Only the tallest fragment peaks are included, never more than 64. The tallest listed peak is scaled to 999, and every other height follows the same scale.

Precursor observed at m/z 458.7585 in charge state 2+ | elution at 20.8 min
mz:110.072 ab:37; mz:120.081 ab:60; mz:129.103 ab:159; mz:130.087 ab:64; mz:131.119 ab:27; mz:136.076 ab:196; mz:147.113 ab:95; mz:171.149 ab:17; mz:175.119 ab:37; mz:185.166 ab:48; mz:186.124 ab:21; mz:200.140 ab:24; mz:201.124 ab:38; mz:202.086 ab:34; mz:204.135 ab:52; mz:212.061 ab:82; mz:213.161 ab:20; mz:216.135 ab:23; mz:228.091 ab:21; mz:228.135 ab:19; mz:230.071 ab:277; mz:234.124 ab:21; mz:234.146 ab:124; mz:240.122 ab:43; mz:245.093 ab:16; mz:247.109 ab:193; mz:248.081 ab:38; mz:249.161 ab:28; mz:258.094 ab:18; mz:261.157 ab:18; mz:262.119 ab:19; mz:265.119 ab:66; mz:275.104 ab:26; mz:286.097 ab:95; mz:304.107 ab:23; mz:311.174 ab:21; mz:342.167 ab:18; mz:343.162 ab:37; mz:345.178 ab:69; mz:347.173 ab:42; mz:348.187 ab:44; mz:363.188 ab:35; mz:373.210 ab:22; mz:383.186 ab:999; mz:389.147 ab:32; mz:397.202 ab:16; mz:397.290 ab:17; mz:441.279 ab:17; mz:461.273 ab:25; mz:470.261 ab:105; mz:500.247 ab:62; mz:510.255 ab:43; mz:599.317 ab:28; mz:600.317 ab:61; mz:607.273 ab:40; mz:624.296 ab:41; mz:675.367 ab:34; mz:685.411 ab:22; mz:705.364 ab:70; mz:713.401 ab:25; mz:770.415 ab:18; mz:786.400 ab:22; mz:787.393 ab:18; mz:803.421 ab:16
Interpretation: IQDVISNK 90%
PTMs: none; Chemical formula: C39H69N11O14; Calculated monoisotopic mass: 915.5025 Da; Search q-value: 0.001; Species: Drosophila melanogaster; Precursor neutral mass: 915.502 Da; Residues whose order the peaks leave open: D3-V4
Peak labels:
147.113,y1
261.157,y2
348.187,y3
461.273,y4
675.367,y6
803.421,y7
770.415,b7
129.103,y1-H2O
130.087,y1-NH3
786.400,y7-NH3

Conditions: Material from Drosophila melanogaster was analysed. The study asks how the ER protein Gore-tex/Osiris23 (Gox) drives nanopore formation in Drosophila olfactory hair cuticle through ER-phagy and endocytosis. Affinity purification mass spectrometry of tagged Gox expressed in S2 cells was used to find interacting proteins, and a PTM analysis mapped Gox ubiquitination sites. Conditions of this sample: strain: Schneider 2 (S2) cells; material: cultured cells; medium: Sf-900II serum-free medium. The protease used was trypsin.